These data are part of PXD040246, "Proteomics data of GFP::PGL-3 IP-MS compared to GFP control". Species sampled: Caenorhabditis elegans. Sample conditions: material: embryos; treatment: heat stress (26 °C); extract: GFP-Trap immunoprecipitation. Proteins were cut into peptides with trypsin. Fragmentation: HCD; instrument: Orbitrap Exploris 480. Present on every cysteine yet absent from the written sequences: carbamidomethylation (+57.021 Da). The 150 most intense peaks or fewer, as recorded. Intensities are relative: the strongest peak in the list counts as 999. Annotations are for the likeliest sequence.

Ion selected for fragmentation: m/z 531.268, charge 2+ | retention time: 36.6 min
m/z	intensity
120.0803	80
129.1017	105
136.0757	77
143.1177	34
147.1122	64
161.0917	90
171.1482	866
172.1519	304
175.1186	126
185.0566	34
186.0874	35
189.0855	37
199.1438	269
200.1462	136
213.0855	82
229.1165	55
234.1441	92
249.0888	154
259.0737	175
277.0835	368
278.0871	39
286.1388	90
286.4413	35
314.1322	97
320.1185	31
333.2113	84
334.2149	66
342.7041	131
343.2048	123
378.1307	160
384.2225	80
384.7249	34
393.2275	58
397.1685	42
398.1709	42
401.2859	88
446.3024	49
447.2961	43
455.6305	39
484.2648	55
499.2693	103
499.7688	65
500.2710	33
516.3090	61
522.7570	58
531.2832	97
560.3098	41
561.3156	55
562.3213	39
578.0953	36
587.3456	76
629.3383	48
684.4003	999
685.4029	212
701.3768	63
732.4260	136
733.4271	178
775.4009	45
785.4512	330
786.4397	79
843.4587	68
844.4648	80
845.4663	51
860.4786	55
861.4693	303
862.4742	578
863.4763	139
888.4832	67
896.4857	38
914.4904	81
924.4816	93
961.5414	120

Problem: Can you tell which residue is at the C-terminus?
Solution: Arginine, i.e. R.

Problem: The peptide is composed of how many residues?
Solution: 9 residues.

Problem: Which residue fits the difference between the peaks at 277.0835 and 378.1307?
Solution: Gap 101.0472: threonine (T), residue mass 101.0477.

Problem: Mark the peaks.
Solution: y1 +R = 175.1186 | y3 +LL = 401.2859 | y4 +D = 516.3090 | y5 +A = 587.3456 | y6 +P = 684.4003 | y6 2+ = 342.7041 | y7 +T = 785.4512 | y7 2+ = 393.2275 | y8 +E = 914.4904 | b2 +M(ox)E = 277.0835 | b3 +T = 378.1307 | y7-H2O 2+ = 384.2225 | y8-H2O = 896.4857 | b2-CH4SO = 213.0855 | b2-H2O = 259.0737 | b3-CH4SO = 314.1322 | a2 = 249.0888 | parent-CH4SO 2+ = 499.2693 | parent-NH3 2+ = 522.7570 | b2 isotope = 278.0871 | y7-H2O 2+ isotope = 384.7249 | parent-CH4SO 2+ isotope = 499.7688 | parent-CH4SO 2+ 2nd isotope = 500.2710 | y6 isotope = 685.4029

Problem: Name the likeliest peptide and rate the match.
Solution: M(ox)ETPADLLR (prob. 99%)

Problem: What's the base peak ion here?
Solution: The identity of the m/z 684.4003 peak is y6: the last 6 residues (PADLLR), charge 1+.

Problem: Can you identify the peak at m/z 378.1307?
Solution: m/z 378.1307, ion b3, the first 3 residues (MET), charge 1+.

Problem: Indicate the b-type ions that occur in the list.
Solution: b2 and b3.

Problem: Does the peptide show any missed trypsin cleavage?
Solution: None present.